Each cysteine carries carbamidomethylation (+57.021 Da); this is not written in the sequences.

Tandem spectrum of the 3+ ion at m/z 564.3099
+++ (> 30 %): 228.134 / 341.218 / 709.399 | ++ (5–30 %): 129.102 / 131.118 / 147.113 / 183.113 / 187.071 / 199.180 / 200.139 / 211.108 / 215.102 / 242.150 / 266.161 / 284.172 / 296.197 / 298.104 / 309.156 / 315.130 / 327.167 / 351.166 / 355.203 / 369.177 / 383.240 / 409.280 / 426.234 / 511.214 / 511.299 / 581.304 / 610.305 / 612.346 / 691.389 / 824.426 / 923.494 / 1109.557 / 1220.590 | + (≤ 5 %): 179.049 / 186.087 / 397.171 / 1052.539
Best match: LNIIQGEVDPTQVHK - 0.99
Elemental formula: C74H123N21O24 | Precursor mass error: +1.7 ppm | Matched intensity: 82% | Precursor neutral mass: 1689.908 Da
Fragment ions:
129.102,y1-H2O
147.113,y1
186.087,internal-QG
187.071,internal-GE
200.139,a2
211.108,b2-NH3
215.102,internal-VD
228.134,b2
242.150,internal-IQ
266.161,y2-H2O
284.172,y2
309.156,internal-PTQ-H2O
315.130,internal-QGE
327.167,internal-PTQ
341.218,b3
355.203,y6++
383.240,y3
426.234,internal-PTQV
511.299,y4
610.305,y11-H2O++
612.346,y5
691.389,y6-H2O
709.399,y6
824.426,y7
923.494,y8
1052.539,y9
1109.557,y10
1220.590,y11-NH3

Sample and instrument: Species of origin: Homo sapiens. The sample: clinical group: histologically normal; time: adult; material: CD4+ T cells; extract: basic reversed-phase peptide fractionation; method: basic reversed-phase fractionation, LTQ Orbitrap Elite; fraction: 10. Fragmented by HCD.